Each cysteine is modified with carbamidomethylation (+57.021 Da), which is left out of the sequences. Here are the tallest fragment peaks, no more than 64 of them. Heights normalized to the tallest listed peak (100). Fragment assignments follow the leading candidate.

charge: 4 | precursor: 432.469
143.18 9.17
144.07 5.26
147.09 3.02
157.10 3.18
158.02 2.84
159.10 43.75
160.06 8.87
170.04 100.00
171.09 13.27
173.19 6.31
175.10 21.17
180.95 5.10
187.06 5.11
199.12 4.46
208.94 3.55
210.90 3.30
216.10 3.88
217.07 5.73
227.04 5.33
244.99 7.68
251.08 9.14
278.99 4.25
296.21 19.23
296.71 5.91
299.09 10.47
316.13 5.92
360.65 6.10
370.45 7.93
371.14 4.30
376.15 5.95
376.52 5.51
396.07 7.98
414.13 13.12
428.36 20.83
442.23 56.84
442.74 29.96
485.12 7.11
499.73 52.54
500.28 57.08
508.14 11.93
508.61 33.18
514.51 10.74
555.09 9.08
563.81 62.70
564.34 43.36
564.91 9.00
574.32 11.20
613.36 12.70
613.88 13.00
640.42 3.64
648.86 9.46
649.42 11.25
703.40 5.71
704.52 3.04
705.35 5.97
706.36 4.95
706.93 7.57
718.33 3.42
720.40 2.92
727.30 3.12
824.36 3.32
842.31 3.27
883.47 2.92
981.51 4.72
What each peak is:
175.10 y1
296.21 y4 2+
720.40 y5
883.47 y6
442.23 y6 2+
499.73 y7 2+
563.81 y8 2+
613.36 y9 2+
648.86 y10 2+
514.51 y12 3+
316.13 b2
574.32 y4-NH3
703.40 y5-NH3
428.36 parent-H2O 4+
159.10 imm. W
704.52 y5-NH3 M+1
Interpretation: WEDAVKDYEFLRR - 99%
Chemical formula: C79H115N21O23; Calculated monoisotopic mass: 1725.8475 Da; Bond coverage: 10 of 12; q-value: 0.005

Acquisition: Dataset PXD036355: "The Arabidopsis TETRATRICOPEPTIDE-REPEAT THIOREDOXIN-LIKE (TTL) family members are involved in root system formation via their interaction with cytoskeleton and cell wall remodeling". Biological source: Arabidopsis thaliana. Experimental condition: material: seedlings (2-week-old); extract: anti-GFP immunoprecipitate. The peptides come from proteins digested with trypsin. Source instrument: Orbitrap Fusion. Fragments were measured at unit resolution, so match them within 0.5 m/z.